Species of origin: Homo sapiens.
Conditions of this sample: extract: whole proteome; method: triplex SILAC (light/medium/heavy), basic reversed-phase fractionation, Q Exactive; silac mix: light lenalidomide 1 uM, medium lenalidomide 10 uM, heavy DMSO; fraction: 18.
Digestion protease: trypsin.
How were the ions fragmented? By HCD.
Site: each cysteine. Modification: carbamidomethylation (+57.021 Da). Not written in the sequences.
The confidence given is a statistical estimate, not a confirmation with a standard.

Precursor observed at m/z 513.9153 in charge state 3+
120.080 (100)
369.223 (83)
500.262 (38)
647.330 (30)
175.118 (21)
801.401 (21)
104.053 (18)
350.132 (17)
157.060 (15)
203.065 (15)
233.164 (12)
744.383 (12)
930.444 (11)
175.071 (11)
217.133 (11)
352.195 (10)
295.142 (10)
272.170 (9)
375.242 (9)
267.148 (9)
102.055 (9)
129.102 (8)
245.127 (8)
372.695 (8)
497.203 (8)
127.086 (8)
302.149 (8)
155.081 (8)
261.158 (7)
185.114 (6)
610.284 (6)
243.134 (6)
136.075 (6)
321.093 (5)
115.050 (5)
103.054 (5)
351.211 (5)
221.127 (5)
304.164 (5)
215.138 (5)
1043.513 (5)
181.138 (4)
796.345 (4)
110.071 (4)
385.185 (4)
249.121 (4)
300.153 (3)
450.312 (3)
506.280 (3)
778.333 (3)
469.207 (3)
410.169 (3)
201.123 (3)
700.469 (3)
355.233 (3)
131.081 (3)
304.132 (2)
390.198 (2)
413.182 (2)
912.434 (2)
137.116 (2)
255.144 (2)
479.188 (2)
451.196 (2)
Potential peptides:
  SDFFLEGPFMPPR, 0.99
Mods: none
Calculated mass: 1538.7228 Da
Bonds covered: 11 of 12
Protein: Eukaryotic translation initiation factor 4 gamma 2 (EIF4G2, P78344)
Residues: 348-360
Protein's organism: Homo sapiens
Labelled peaks:
175.118	y1 +R
272.170	y2 +P
369.223	y3 +P
185.114	y3^2+
500.262	y4 +M
647.330	y5 +F
744.383	y6 +P
372.695	y6^2+
801.401	y7 +G
930.444	y8 +E
203.065	b2 +SD
350.132	b3 +F
497.203	b4 +F
610.284	b5 +L
796.345	b7 +EG
255.144	y2-NH3
351.211	y3-H2O
352.195	y3-NH3
912.434	y8-H2O
479.188	b4-H2O
778.333	b7-H2O
175.071	a2
469.207	a4
127.086	int. GP-CO
155.081	int. GP
215.138	int. LE-CO
217.133	int. PF-CO
233.164	int. FL-CO
243.134	int. LE
245.127	int. PF
261.158	int. FL
267.148	int. FF-CO
295.142	int. FF
300.153	int. LEG
302.149	int. GPF
390.198	int. FLE
410.169	int. DFF
102.055	immonium E
104.053	immonium M
120.080	immonium F